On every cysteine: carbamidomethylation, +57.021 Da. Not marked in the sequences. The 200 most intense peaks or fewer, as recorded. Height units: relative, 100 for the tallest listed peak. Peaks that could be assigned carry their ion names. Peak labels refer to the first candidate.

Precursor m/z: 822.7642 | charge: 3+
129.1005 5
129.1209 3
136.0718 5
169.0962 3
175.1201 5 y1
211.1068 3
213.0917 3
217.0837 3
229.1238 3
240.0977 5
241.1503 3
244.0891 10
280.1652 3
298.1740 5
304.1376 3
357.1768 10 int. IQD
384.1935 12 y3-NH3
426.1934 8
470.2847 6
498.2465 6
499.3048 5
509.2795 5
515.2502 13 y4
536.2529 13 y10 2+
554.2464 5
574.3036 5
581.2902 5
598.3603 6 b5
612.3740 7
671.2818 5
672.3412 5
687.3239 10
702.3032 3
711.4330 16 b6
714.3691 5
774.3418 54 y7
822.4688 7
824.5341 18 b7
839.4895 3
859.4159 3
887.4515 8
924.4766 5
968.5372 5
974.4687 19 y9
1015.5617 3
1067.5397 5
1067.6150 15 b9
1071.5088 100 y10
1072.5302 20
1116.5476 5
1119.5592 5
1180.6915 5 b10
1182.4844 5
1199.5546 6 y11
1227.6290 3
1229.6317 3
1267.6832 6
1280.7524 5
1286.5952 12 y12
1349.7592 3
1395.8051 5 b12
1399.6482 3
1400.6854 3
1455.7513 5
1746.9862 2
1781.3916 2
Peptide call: VLKEQIIQDLSQPSISGDNPER (99%)
Modified residues: none | Molecular formula: C105H176N30O38 | Theoretical neutral mass: 2465.2762 Da | Precursor mass error: -2.2 ppm | Backbone bonds with an ion: 11 of 21 | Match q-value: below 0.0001

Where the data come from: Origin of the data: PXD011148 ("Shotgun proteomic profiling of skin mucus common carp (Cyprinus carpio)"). The sample material stems from Cyprinus carpio. Protein digestion was performed with trypsin. What were the spectra measured on? TripleTOF 5600.